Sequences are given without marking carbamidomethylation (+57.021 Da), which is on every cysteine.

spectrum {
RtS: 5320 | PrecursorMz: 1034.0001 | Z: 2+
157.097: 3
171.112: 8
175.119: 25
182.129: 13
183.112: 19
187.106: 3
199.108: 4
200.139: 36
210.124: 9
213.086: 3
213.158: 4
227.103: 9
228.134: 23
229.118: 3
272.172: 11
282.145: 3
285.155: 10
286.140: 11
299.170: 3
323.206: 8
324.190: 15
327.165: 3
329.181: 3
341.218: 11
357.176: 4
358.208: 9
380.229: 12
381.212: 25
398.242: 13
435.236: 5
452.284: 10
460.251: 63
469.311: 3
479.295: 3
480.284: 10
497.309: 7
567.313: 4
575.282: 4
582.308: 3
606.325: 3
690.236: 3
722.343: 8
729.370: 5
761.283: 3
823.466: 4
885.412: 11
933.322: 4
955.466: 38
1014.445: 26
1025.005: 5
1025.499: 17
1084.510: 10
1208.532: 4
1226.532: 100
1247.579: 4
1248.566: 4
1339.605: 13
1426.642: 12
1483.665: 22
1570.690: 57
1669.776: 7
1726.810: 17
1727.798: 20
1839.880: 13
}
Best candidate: QVLGVSGSIPDEYFDGLDR
Probability: 90%
Other possibilities: nothing close
Molecular formula: C91H139N23O32
Precursor error: -4.8 ppm
Bond coverage: 14 of 18
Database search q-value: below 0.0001
Protein: Uncharacterized protein (PANT1444_LOCUS19509, A0A7S0I1X1)
Organism: Phaeocystis antarctica
Fragment matches:
mz,ion
175.119,y1 +R
460.251,y4 +GLD
575.282,y5 +D
722.343,y6 +F
885.412,y7 +Y
1014.445,y8 +E
1226.532,y10 +PD
1339.605,y11 +I
1426.642,y12 +S
1483.665,y13 +G
1570.690,y14 +S
1669.776,y15 +V
1726.810,y16 +G
1839.880,y17 +L
228.134,b2 +QV
341.218,b3 +L
398.242,b4 +G
497.309,b5 +V
1208.532,y10-H2O
210.124,b2-H2O
323.206,b3-H2O
324.190,b3-NH3
380.229,b4-H2O
381.212,b4-NH3
479.295,b5-H2O
480.284,b5-NH3
567.313,b6-NH3
823.466,b9-H2O
200.139,a2
469.311,a5
1025.005,p-H2O++
1025.499,p-NH3++
157.097,int(GV)
171.112,int(LG)
187.106,int(VS)
213.086,int(PD)
213.158,int(VL)
229.118,int(LD)
286.140,int(DGL)

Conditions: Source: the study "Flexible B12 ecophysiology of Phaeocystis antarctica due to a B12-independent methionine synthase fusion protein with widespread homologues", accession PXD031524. Biological source: Phaeocystis antarctica. The protease here was trypsin. Data were collected on Q Exactive.